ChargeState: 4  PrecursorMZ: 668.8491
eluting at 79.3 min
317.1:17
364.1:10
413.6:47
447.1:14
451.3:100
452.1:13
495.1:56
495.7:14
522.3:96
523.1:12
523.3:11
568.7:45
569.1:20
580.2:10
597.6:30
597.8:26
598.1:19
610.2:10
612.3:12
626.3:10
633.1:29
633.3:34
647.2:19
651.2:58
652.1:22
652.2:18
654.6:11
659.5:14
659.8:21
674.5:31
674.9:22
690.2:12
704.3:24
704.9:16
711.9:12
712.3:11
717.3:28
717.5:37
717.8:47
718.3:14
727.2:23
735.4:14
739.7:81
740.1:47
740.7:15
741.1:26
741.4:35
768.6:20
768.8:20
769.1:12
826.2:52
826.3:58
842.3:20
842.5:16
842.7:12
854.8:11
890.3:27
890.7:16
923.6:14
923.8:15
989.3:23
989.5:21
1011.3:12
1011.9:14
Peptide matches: {"[TMTpro]-GFAFVYFENVDDAK[Glutaryl]EAK[TMTpro]": "90%"}
Modified residues: a TMTpro tag on the N-terminus, glutarylation on K14 and a TMTpro tag on K17
Calculated mass: 2671.3667 Da
Share of listed intensity explained: 42%
Bond coverage: 13 of 16
Source protein: Transformer-2 protein homolog beta (TRA2B, P62995)
Location: 160-176
Protein's organism: Homo sapiens
Precursor neutral mass: 2671.367 Da
Order taken from the database: G1-A3
Ion assignments:
451.3: y1
452.1: y1 M+1
522.3: y2
580.2: b3
597.8: y7 2+
633.3: b8 2+
647.2: y8 2+
651.2: y3
652.1: y3 M+1
690.2: b9 2+
704.3: y9 2+
727.2: b4
739.7: b10 2+
768.8: y10 2+
826.3: b5
842.3: y11 2+
854.8: b12 2+
890.3: b13 2+
923.8: y12 2+
989.3: b6
1011.3: b14 2+

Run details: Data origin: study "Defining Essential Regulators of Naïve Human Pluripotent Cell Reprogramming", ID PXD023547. The sample was obtained from Homo sapiens. Conditions of this sample: material: pluripotent stem cell chromatin; extract: anti-PCGF3+5 chromatin immunoprecipitation (RIME). The digestion used trypsin. Measured on Orbitrap Fusion Lumos (CID). The fragment scans are low resolution (about ±0.5 m/z).